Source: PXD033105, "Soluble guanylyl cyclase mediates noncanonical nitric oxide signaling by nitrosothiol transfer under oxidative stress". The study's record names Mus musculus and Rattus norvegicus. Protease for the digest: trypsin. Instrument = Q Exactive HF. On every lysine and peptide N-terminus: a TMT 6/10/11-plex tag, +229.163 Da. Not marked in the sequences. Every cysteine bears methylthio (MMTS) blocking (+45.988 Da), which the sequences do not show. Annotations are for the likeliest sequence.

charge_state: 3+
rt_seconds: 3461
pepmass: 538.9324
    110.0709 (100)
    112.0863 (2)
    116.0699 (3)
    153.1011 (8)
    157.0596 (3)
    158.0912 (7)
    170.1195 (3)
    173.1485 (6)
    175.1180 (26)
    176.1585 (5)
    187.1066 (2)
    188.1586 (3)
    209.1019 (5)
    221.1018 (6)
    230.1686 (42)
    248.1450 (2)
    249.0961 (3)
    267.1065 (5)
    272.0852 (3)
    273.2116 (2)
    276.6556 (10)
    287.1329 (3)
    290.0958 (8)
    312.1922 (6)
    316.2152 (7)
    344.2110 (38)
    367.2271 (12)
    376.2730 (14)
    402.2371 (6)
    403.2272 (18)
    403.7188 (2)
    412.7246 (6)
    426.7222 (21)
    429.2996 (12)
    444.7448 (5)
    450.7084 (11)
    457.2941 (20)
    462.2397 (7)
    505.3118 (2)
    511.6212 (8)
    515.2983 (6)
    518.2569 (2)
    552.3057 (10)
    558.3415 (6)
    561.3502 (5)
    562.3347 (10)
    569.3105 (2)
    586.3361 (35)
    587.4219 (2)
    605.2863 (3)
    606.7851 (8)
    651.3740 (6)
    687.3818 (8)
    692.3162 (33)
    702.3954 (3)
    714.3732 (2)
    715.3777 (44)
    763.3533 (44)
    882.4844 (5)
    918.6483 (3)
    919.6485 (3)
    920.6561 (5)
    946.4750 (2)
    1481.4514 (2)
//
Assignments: y_1 (175.1180), y_3 (403.2272), y_4 (518.2569), y_5 (605.2863), y_6 (692.3162), y_7 (763.3533), y_8 2+ (450.7084), b_1 (344.2110), b_2 (457.2941), b_3 (586.3361), b_4 (715.3777), b_5 2+ (426.7222), b_6 2+ (462.2397), b_9 2+ (606.7851), y_1-NH3 (158.0912), y_2-NH3 (287.1329), b_3-NH3 (569.3105), a_1 (316.2152), a_2 (429.2996), a_3 (558.3415), a_4 (687.3818), int HA (209.1019), int EH-H2O (249.0961), int EH (267.1065), int SSD-H2O (272.0852), int SSD (290.0958), immonium H (110.0709), immonium R-NH3 (112.0863), whole tag (230.1686)
Possible sequences: {"NIEEHASSDVER": "confident, 99%"}
PTMs: only the fixed ones
Elemental formula: C63[13C]4H108N19[15N]O26
Calculated mass: 1613.7848 Da
Precursor mass error: -5.8 ppm
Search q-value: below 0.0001
Residues the ladder does not order: V10-E11